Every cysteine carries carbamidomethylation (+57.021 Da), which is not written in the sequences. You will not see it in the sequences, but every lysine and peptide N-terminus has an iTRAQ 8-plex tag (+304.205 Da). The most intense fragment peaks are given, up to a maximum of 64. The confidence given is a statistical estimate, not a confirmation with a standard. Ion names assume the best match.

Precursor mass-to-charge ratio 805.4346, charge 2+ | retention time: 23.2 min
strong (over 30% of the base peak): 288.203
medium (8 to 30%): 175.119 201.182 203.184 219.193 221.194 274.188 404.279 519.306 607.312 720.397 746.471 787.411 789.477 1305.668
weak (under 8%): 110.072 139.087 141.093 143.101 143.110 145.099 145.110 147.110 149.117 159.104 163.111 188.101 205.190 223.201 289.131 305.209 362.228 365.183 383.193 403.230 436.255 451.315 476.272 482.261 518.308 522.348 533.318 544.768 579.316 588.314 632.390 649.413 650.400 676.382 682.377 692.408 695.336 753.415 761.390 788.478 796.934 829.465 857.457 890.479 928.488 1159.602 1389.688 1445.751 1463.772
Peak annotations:
451.315,y1
522.348,y2
682.377,y3
753.415,y4
890.479,y5
362.228,b1
476.272,b2
607.312,b3
720.397,b4
857.457,b5
928.488,b6
544.768,b7 2+
579.316,a3
796.934,precursor-NH3 2+
110.072,imm(H)
305.209,whole tag
Potential peptides: {"GNMIHACAK": "90%"}
Modified residues: only the fixed ones; Molecular formula: C54[13C]14H116N20[15N]2O18S2; Theoretical neutral mass: 1608.8690 Da; Bond coverage: 8 of 8; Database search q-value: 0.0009; Measured neutral mass: 1608.855 Da

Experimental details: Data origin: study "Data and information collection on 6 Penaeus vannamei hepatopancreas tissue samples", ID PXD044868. The sample derives from Penaeus vannamei. The sample: material: hepatopancreas; treatment: white spot syndrome virus infection; time: 12 h post infection. The proteins underwent trypsin digestion. The data come from Q Exactive HF.